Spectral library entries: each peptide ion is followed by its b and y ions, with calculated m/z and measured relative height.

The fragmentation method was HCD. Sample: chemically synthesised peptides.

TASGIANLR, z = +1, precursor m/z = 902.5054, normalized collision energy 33
173.092/80 [b(2)]
175.119/999 [y(1)]
288.203/220 [y(2)]
317.146/240 [b(4)]
430.230/190 [b(5)]
473.283/210 [y(4)]
501.267/110 [b(6)]
586.367/120 [y(5)]
615.310/80 [b(7)]
643.389/90 [y(6)]
728.394/160 [b(8)]
801.458/130 [y(8)]

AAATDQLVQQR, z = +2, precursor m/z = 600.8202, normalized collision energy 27
143.081/470 [b(2)]
175.119/150 [y(1)]
214.119/300 [b(3)]
303.178/290 [y(2)]
315.166/180 [b(4)]
386.227/40 [y(6) 2+]
430.193/110 [b(5)]
431.236/969 [y(3)]
443.741/50 [y(7) 2+]
494.265/120 [y(8) 2+]
529.783/160 [y(9) 2+]
530.305/999 [y(4)]
558.252/90 [b(6)]
565.302/40 [y(10) 2+]
643.389/619 [y(5)]
671.336/150 [b(7)]
770.404/80 [b(8)]
771.447/480 [y(6)]
886.474/659 [y(7)]
898.463/20 [b(9)]
987.522/470 [y(8)]
1058.559/240 [y(9)]

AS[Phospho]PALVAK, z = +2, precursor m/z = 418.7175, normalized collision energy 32
147.113/360 [y(1)]
218.150/400 [y(2)]
239.043/150 [b(2)]
299.700/200 [y(6) 2+]
317.218/390 [y(3)]
430.302/440 [y(4)]
501.340/999 [y(5)]
598.392/320 [y(6)]

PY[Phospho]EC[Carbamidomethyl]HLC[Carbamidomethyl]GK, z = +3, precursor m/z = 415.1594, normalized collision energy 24
147.113/100 [y(1)]
204.134/170 [y(2)]
239.128/20 [y(4) 2+]
307.658/140 [y(5) 2+]
341.090/110 [b(2)]
364.165/579 [y(3)]
384.115/999 [b(5) 2+]
387.673/360 [y(6) 2+]
440.657/320 [b(6) 2+]
452.194/60 [y(7) 2+]
470.132/240 [b(3)]
477.249/779 [y(4)]
520.672/340 [b(7) 2+]
549.183/360 [b(8) 2+]
573.709/599 [y(8) 2+]
614.308/70 [y(5)]
630.163/210 [b(4)]
767.222/270 [b(5)]
774.339/20 [y(6)]
880.306/80 [b(6)]

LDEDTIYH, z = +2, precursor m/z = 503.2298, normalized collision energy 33
156.077/759 [y(1)]
229.118/390 [b(2)]
319.140/999 [y(2)]
358.161/40 [b(3)]
432.224/150 [y(3)]
533.272/150 [y(4)]
574.235/60 [b(5)]
648.299/180 [y(5)]
777.341/290 [y(6)]
892.368/470 [y(7)]